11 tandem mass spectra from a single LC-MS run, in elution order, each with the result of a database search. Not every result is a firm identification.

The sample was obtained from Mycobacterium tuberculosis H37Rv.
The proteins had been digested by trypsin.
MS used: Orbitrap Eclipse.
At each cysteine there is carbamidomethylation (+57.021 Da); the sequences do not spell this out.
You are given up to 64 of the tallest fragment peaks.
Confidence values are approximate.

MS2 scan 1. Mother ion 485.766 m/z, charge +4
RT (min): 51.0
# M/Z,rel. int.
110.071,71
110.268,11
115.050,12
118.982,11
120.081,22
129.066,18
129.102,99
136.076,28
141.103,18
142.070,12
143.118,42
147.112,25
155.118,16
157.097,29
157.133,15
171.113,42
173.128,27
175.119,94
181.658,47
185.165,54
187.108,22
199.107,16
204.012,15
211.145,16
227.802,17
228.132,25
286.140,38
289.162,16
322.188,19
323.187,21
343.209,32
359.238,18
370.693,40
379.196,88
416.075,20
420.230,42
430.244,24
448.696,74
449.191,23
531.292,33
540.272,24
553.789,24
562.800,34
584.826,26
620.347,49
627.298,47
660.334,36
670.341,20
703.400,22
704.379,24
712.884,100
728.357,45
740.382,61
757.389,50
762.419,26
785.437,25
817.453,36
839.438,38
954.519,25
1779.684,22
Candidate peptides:
* VAGSTVGQATLHNASEIKR picked at isotope +1 | near certain
Fragment matches:
y1	175.119
y7	817.453
y8	954.519
y10^2	584.826
y11^2	620.347
y13^2	712.884
y14^2	762.419
b2	171.113
b3	228.132
a2	143.118
immonium H	110.071

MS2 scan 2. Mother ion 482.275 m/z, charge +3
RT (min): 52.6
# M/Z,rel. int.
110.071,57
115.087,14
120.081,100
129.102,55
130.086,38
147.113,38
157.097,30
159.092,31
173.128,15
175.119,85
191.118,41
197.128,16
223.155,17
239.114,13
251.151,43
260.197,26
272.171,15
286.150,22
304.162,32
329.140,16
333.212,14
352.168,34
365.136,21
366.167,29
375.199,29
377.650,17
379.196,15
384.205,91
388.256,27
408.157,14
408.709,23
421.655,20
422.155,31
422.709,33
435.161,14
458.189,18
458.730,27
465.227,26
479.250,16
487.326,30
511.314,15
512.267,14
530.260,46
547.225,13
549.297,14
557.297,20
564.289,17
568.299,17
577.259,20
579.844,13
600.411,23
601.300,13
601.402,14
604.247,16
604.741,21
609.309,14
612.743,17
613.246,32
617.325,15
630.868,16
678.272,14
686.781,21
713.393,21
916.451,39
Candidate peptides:
* SPTHNGHLLVGALK picked at isotope +1 | near certain
Fragment matches:
y1	147.113
y2	260.197
y4	388.256
y5	487.326
y6	600.411
y10^2	511.314
y11^2	579.844
b7^2	366.167
b8^2	422.709
b9^2	479.250
b11^2	557.297
y1-H2O	129.102
y1-NH3	130.086
a2	157.097
immonium H	110.071

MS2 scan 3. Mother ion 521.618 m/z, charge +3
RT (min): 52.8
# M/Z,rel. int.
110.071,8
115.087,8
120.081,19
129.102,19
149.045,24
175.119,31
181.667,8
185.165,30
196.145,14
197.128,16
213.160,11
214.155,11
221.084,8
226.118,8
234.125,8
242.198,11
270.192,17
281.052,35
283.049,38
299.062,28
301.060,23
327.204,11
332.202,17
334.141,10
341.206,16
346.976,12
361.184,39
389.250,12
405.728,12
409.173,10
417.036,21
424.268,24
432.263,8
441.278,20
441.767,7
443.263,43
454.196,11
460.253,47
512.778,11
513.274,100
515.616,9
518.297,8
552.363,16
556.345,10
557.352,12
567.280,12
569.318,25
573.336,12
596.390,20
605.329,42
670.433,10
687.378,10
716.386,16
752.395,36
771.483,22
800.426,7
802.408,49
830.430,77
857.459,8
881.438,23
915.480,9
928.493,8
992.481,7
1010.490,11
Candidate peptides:
* RIPGKEEFSETIR picked at isotope +1 | near certain
Fragment matches:
y1	175.119
y3	389.250
y4	518.297
y5	605.329
y6	752.395
y7	881.438
y8	1010.490
b2	270.192
b4	424.268
b5	552.363
b6^2	341.206
b7^2	405.728
y8-H2O	992.481
b6-H2O^2	332.202
a2	242.198
immonium F	120.081

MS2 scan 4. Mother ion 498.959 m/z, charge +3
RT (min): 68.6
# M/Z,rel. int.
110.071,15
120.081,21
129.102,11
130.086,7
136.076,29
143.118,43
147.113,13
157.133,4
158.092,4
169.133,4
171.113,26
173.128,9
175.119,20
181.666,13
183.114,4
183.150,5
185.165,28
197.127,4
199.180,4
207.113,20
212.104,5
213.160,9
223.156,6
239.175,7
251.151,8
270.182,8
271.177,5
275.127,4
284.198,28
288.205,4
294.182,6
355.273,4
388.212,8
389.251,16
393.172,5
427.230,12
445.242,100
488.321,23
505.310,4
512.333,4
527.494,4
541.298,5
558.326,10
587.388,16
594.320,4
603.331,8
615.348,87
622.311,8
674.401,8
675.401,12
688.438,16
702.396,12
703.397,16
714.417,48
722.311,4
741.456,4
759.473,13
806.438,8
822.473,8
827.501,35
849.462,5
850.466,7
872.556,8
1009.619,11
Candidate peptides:
* AYLHHLATVVTIR picked at isotope +1 | near certain
Fragment matches:
y1	175.119
y2	288.205
y3	389.251
y4	488.321
y5	587.388
y6	688.438
y7	759.473
y8	872.556
y9	1009.619
y9^2	505.310
b5	622.311
b7	806.438
y1-NH3	158.092
y2-NH3	271.177
y7-H2O	741.456
y12-NH3^2	703.397
b8-H2O^2	445.242
a2	207.113
a5	594.320
LHH internal	388.212
immonium H	110.071
immonium Y	136.076

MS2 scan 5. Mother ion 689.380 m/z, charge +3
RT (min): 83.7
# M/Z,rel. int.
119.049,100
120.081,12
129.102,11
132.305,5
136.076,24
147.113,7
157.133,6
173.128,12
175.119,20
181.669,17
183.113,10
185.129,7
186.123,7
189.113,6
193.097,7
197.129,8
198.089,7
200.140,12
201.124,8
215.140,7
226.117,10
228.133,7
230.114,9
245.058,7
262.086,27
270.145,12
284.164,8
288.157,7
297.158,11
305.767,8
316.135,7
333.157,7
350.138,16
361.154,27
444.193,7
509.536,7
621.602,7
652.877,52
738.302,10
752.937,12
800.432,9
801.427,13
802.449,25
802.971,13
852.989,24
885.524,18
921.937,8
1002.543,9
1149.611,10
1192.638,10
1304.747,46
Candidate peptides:
* M[Oxidation]NVTVSIPTILRPHTGGQK picked at isotope +1 | very likely
Fragment matches:
y1	147.113
y12	1304.747
y12^2	652.877
y14^2	752.937
y16^2	852.989
b2	262.086
b3	361.154
y1-H2O	129.102
b2-CH4SO	198.089
b2-NH3	245.058
b3-CH4SO	297.158
b4-H2O	444.193
a3	333.157
TVS-H2O internal	270.145
TVS internal	288.157

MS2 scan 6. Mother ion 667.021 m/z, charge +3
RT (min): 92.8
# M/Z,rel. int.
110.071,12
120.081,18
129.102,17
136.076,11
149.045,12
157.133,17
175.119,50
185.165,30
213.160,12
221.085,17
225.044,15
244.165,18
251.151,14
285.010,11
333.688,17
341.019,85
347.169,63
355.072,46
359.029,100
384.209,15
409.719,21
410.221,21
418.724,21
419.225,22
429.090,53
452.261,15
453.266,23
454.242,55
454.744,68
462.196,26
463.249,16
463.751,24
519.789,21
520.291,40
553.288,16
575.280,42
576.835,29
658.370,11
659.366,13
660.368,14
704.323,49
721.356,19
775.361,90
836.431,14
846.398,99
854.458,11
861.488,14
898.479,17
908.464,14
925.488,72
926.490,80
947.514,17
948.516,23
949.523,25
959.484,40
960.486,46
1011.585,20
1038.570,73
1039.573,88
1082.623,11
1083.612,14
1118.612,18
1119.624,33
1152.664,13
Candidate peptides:
* RPANNLTSALLAAELDGDR picked at isotope +2 | near certain
Fragment matches:
y1	175.119
y3	347.169
y4	462.196
y5	575.280
y6	704.323
y7	775.361
y8	846.398
y9	959.484
b5	553.288
b6^2	333.688
b7^2	384.209
b8	854.458
b9	925.488
b9^2	463.249
b10	1038.570
b10^2	519.789
b8-H2O	836.431
b8-H2O^2	418.724
b9-NH3	908.464
b9-H2O^2	454.242
b8-H2O^2 13C	419.225
b9-H2O^2 13C	454.744
b9^2 13C	463.751
b10^2 13C	520.291
b9 13C	926.490
y9 13C	960.486
b10 13C	1039.573

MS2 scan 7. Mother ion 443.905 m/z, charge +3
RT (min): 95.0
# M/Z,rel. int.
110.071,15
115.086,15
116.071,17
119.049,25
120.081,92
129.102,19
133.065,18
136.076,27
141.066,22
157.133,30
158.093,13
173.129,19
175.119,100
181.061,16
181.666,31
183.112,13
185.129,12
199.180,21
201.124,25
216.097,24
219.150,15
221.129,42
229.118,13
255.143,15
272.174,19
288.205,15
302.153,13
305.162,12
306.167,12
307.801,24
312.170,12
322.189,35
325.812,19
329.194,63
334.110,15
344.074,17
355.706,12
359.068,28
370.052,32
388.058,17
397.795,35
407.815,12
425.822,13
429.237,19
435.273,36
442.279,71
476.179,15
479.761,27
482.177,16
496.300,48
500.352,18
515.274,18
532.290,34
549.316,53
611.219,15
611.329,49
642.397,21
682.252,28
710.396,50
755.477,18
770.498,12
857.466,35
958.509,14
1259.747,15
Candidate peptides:
* ADLATFVDHALR picked at isotope +1 | near certain
Fragment matches:
y1	175.119
y2	288.205
y4	496.300
y5	611.329
y5^2	306.167
y6	710.396
y6^2	355.706
y7	857.466
y7^2	429.237
y8	958.509
y8^2	479.761
y9^2	515.274
y1-NH3	158.093
HAL internal	322.189
immonium H	110.071
immonium F	120.081

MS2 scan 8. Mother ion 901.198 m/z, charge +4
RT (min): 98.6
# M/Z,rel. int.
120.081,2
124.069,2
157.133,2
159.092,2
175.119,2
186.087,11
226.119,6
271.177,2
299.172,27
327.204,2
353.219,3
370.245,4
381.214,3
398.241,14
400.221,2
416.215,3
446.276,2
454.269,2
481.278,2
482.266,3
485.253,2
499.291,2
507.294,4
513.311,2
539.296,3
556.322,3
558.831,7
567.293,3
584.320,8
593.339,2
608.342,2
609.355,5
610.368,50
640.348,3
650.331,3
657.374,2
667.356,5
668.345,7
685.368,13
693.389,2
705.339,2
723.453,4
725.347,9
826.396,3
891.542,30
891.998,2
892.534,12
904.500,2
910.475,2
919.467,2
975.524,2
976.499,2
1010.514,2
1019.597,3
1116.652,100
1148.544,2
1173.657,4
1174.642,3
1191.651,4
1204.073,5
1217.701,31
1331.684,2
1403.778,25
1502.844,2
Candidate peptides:
* ALLDAGLLHGDCLTVTGHTM[Oxidation]AENLAAITPPDPDGK picked at isotope +1 | toss-up
Fragment matches:
y4	416.215
y7	725.347
y8	826.396
y10	1010.514
b10^2	481.278
b23^2	1204.073
b13-H2O	1331.684
a2	157.133

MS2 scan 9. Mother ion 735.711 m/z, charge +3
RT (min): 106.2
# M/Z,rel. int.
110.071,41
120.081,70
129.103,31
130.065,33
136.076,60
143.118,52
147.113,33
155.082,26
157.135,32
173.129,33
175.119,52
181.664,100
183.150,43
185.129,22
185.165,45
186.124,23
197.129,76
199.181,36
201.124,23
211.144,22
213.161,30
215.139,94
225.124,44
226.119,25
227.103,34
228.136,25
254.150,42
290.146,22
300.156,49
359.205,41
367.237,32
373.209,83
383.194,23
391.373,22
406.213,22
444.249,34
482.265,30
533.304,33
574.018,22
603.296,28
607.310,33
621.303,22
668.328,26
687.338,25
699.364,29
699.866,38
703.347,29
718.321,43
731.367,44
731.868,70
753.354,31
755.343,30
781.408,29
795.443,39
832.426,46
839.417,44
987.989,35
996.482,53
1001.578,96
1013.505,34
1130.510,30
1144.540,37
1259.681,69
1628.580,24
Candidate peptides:
* ELGLETVGFLMM[Oxidation]AHTIAPEK picked at isotope +2 | very likely
* ELGLETVGFLM[Oxidation]MAHTIAPEK picked at isotope +2 | long shot
Localization is not certain.
Fragment matches (first sequence):
y1	147.113
y3	373.209
y4	444.249
y7	795.443
y9	1013.505
y10	1144.540
y13^2	731.367
b3	300.156
y1-H2O	129.103
y2-NH3^2	130.065
y9-NH3	996.482
y13-CH4SO^2	699.364
b2-H2O	225.124
b8-H2O	781.408
a2	215.139
immonium H	110.071
immonium F	120.081
y13-CH4SO^2 13C	699.866
y13^2 13C	731.868

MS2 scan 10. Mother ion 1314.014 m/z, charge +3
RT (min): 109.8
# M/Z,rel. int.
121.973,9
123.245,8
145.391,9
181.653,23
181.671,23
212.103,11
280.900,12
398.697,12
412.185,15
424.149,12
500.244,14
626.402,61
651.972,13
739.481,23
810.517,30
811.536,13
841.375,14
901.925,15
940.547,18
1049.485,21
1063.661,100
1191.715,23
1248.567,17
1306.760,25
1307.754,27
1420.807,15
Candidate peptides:
* RVEDLYASDAQFAAASPNEAITQAIDQPGVALPQLIR picked at isotope +1 | very likely
Fragment matches:
y5	626.402
y6	739.481
y7	810.517
y10	1063.661
y11	1191.715
b4	500.244
b9	1049.485
PN internal	212.103

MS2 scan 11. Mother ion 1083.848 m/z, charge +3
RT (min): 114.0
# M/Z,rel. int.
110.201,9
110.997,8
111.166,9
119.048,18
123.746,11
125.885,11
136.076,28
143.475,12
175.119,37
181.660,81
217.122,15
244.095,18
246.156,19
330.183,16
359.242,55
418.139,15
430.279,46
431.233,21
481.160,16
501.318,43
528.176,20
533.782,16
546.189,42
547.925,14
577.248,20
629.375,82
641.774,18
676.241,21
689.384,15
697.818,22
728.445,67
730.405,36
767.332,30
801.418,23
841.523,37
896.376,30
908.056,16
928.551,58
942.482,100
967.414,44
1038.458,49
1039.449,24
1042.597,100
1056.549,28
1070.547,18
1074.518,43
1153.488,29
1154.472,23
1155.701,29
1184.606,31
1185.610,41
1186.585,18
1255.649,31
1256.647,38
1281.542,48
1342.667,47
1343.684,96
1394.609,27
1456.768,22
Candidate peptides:
* DVADHQTEAADQIASYDDM[Oxidation]LNSLVQAALAR picked at isotope +2 | near certain
Fragment matches:
y1	175.119
y2	246.156
y3	359.242
y4	430.279
y5	501.318
y6	629.375
y7	728.445
y8	841.523
y9	928.551
y10	1042.597
y11	1155.701
b7	767.332
b8	896.376
b9	967.414
b10	1038.458
b11	1153.488
b11^2	577.248
b12	1281.542
b13	1394.609
b13^2	697.818
DQ internal	244.095
SYDD internal	481.160
immonium Y	136.076